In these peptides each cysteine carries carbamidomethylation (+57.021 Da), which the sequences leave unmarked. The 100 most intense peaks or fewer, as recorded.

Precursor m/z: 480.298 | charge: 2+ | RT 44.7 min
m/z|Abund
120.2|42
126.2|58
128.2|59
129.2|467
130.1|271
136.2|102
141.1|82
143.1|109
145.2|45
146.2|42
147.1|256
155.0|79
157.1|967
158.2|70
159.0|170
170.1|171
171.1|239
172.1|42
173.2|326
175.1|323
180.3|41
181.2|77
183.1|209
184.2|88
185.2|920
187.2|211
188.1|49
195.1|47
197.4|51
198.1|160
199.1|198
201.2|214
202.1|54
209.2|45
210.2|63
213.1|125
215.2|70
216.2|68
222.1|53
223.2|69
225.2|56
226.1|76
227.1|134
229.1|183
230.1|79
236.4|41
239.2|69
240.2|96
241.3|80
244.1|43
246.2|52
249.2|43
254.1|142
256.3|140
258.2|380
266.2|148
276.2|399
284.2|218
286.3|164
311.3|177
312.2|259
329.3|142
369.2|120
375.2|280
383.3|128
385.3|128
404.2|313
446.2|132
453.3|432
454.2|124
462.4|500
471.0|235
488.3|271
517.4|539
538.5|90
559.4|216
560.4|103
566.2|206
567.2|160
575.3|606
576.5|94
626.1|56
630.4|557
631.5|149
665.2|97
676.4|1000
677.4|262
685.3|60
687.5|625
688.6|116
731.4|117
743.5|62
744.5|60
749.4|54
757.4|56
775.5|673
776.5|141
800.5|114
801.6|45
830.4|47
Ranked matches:
  ALVTLSTVR (near certain)
PTMs: none; Monoisotopic mass: 958.5811 Da; Share of listed intensity explained: 34%; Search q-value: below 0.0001; Organism: Mycolicibacterium smegmatis; Neutral mass: 958.581 Da; Order not fixed by the main ion series: A1-L2, T7-V8
What each peak is:
m/z 157.1: a2
m/z 175.1: y1
m/z 185.2: b2
m/z 256.3: a3 or y2-H2O
m/z 266.2: b3-H2O
m/z 284.2: b3
m/z 375.2: y3
m/z 385.3: b4
m/z 462.4: y4
m/z 575.3: y5
m/z 576.5: y5 isotope
m/z 676.4: y6
m/z 677.4: y6 isotope
m/z 775.5: y7
m/z 776.5: y7 isotope

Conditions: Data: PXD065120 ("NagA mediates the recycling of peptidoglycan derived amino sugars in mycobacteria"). Material from Mycolicibacterium smegmatis was analysed. Whole-cell proteomics of Mycobacterium smegmatis wild type and a nagA deletion mutant grown in 7H9 medium to mid-exponential phase. The study asks how loss of the GlcNAc-6-P deacetylase NagA changes cell wall related protein abundance. Sample details: material: whole cells; medium: Middlebrook 7H9; time: mid-exponential phase (OD600 0.8); genotype: wild type. The protease here was trypsin. MS instrument: Orbitrap Fusion. Fragment masses are of low resolution, good to about 0.5 m/z.